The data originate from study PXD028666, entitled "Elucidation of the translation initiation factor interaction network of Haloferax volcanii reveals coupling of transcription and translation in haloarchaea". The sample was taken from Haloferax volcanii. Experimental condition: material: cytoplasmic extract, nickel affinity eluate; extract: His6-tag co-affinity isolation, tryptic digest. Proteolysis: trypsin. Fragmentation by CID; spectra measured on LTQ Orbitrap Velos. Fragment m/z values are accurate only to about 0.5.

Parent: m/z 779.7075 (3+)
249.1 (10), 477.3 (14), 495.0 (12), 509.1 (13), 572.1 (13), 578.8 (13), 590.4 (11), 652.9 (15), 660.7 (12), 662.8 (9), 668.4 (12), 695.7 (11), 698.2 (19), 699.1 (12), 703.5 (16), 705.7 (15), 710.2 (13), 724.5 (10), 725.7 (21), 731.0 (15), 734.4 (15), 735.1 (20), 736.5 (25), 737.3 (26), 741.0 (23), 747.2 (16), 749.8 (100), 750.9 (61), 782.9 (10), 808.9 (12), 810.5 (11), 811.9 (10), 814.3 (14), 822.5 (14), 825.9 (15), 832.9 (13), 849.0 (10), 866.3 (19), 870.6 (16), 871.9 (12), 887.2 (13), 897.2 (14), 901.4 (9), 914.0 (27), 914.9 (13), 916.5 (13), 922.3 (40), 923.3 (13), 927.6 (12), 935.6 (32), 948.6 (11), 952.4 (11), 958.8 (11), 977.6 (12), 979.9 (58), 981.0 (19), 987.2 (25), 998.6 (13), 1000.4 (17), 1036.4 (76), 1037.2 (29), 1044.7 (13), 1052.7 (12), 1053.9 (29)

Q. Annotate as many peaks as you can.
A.
mz,ion
703.5,y6+
749.8,y12++
922.3,y15++ +ETD
979.9,y16++ +D
1036.4,y17++ +L
249.1,b2-H2O+
477.3,b4-H2O+

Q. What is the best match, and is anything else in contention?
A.
- EHLDETDYRIYKALNEDGR (prob. 0.99)

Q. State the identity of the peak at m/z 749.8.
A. Ion y12++ is the peak at m/z 749.8: the last 12 residues (YRIYKALNEDGR), charge 2+.

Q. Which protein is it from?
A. Lrp/AsnC family transcriptional regulator (JK351_17830, A0A8T5C575), residues 23 to 41.

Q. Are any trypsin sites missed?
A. The count is 2, after R9 and K12.

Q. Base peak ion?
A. The peak at m/z 749.8 comes from y12++, that is, the last 12 residues (YRIYKALNEDGR), charge 2+.